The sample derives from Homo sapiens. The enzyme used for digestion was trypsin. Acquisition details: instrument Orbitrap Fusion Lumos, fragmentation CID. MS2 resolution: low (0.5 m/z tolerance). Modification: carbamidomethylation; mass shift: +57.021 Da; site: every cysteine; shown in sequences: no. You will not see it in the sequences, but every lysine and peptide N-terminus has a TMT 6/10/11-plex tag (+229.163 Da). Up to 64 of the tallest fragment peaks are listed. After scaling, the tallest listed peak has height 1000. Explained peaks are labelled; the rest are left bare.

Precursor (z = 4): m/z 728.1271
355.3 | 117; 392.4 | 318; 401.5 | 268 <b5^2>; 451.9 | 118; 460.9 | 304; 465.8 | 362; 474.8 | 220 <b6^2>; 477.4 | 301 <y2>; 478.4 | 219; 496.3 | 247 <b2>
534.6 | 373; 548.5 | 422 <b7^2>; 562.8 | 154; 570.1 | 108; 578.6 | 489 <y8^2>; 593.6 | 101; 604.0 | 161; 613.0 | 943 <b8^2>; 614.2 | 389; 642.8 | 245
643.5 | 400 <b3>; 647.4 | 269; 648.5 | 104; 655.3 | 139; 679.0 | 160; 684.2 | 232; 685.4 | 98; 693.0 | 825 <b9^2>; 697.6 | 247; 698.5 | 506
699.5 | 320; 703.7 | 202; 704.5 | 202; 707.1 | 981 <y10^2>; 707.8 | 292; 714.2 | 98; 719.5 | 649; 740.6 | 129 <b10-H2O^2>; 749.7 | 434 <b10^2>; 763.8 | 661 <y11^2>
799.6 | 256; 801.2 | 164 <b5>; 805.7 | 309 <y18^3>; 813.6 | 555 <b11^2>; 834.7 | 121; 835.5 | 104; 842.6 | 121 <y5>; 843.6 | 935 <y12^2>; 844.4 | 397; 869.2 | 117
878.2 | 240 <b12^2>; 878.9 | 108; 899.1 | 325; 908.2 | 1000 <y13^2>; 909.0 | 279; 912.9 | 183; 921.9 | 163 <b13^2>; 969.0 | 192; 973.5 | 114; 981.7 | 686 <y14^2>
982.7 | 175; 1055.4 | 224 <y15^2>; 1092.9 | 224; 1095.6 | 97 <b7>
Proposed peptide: EHFGTFFECLQESLLDLHTK - firm, 99%
PTMs: only the fixed ones | Molecular formula: C127[13C]8H203N29[15N]2O38S | Calculated mass: 2908.4835 Da | Precursor mass error: -1.4 ppm | Explained intensity: 54% | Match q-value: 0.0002 | Protein: Small subunit processome component 20 homolog (UTP20, O75691) | Residues: 287-306 | Residues the ladder does not order: E1-H2, G4-T5, D16-H18, T19-K20